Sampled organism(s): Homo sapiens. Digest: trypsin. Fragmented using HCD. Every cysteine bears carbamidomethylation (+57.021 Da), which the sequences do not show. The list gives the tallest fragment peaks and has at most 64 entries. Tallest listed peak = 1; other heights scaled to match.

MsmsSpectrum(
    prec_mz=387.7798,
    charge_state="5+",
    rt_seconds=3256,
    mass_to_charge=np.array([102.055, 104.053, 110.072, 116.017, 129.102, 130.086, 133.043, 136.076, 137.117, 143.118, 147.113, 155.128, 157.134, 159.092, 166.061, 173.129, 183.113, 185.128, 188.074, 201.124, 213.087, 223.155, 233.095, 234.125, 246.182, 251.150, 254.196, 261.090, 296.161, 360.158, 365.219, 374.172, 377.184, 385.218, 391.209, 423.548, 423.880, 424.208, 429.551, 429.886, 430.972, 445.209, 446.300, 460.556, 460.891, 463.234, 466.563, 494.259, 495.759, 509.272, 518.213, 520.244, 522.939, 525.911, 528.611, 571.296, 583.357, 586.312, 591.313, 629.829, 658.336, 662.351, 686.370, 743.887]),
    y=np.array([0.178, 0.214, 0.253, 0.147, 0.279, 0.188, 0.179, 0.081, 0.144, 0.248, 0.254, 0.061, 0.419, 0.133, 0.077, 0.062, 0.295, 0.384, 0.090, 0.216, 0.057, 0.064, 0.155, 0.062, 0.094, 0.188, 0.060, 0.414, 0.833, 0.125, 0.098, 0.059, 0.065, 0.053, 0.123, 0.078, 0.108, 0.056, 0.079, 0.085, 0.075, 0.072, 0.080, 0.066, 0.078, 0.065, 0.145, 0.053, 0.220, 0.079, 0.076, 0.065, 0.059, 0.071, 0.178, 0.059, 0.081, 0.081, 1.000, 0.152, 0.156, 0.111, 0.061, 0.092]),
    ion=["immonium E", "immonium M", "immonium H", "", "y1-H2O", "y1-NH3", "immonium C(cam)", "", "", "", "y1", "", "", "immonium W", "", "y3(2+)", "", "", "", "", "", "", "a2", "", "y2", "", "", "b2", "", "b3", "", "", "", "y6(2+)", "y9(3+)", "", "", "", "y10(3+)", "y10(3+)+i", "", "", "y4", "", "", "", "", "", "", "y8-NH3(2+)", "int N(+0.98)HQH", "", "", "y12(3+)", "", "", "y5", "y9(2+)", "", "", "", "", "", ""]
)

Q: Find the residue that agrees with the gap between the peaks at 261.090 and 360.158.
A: The observed gap, 99.068, agrees with the residue mass of valine (V), 99.068.

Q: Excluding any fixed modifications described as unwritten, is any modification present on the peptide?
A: Yep: deamidation on N6.

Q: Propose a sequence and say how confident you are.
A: MEVCEN(+0.98)HQHWHTVVK
Reliability: probable, 85%
Other possibilities: MEVCENHQ(+0.98)HWHTVVK (outside chance, 10%)
Positional isomers that this scan does not fully resolve.

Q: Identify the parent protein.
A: Amyloid beta precursor like protein 2 (APLP2, Q06481), residues 157 to 171.

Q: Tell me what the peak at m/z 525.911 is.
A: It is y12(3+) at m/z 525.911: the last 12 residues (CENHQHWHTVVK), charge 3+.

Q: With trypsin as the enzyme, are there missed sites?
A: No, none.